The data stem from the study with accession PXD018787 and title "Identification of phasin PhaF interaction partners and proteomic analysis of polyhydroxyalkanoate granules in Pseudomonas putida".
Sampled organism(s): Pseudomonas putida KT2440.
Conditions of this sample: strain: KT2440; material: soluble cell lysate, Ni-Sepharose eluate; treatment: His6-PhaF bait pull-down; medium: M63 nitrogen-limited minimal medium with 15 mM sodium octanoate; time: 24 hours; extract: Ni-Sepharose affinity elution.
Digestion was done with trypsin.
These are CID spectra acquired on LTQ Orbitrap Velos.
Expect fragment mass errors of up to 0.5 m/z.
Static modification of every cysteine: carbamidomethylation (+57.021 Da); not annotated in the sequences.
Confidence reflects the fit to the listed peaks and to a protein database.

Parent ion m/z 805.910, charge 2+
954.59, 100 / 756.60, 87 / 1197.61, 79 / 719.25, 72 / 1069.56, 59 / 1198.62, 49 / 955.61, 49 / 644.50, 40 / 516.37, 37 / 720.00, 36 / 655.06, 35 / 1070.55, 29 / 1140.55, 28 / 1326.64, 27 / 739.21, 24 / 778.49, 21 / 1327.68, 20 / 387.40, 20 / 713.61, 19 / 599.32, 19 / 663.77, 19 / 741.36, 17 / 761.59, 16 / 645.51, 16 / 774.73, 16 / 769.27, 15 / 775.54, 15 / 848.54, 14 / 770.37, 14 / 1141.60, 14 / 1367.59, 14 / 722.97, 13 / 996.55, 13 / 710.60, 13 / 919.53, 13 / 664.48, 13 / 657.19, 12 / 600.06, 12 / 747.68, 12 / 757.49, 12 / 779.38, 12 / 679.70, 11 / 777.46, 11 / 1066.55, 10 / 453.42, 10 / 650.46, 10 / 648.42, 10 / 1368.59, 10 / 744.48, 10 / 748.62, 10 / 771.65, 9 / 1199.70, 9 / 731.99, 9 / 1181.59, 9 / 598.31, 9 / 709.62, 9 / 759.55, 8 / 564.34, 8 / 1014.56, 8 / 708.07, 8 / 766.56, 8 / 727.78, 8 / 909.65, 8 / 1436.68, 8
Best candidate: VGQEGADYFKELVR (prob. 0.99)
Monoisotopic mass: 1609.8100 Da | Intensity explained: 54% | Source protein: Poly granule-associated protein (PP_5008, Q88D20) | Location: 37-50 | Organism: Pseudomonas putida | Precursor neutral mass: 1609.805 Da | Stretches of unproven order: Y8-F9, L12-V13
Identified fragments:
- 387.40: y3
- 516.37: y4
- 644.50: y5
- 954.59: y7
- 1069.56: y8
- 1140.55: y9
- 1197.61: y10
- 599.32: y10++
- 1326.64: y11
- 727.78: y12++
- 756.60: y13++
- 657.19: b7
- 1436.68: b13
- 655.06: y11-H2O++
- 645.51: y5 isotope
- 955.61: y7 isotope
- 1070.55: y8 isotope
- 1141.60: y9 isotope
- 1198.62: y10 isotope
- 1327.68: y11 isotope